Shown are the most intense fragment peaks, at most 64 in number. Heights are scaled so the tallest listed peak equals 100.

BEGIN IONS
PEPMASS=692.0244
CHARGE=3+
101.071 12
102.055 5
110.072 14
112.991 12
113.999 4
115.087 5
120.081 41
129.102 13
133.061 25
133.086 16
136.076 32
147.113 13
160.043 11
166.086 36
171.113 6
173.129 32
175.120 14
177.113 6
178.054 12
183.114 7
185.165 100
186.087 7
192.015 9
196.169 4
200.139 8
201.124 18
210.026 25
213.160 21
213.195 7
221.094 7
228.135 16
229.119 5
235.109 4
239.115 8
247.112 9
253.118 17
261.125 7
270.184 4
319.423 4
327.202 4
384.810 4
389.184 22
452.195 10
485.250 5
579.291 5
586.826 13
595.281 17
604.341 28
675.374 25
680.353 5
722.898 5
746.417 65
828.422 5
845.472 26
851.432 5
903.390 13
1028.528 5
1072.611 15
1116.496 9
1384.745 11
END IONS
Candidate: VM(ox)TSGPENAVNLVAAGSTLAR
Match probability: 0.90
Modifications: oxidation on M2
Formula: C86H148N26O31S
Error: -0.5 ppm
Matched intensity: 24%
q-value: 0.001
Residues whose order the peaks leave open: V1-M2, T3-A9, G16-A20
Identified fragments:
746.42,y8
604.34,y6
845.47,y9
675.37,y7
1072.61,y11
175.12,y1
903.39,b9
247.11,b2
1116.50,b11
183.11,b2-CH4SO
102.06,E immonium
327.20,internal-VNL

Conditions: Enzyme used for proteolysis: trypsin. What were the spectra measured on? Orbitrap Fusion. Multiply charged fragments may be listed at their singly charged m/z, since the data were charge-deconvoluted.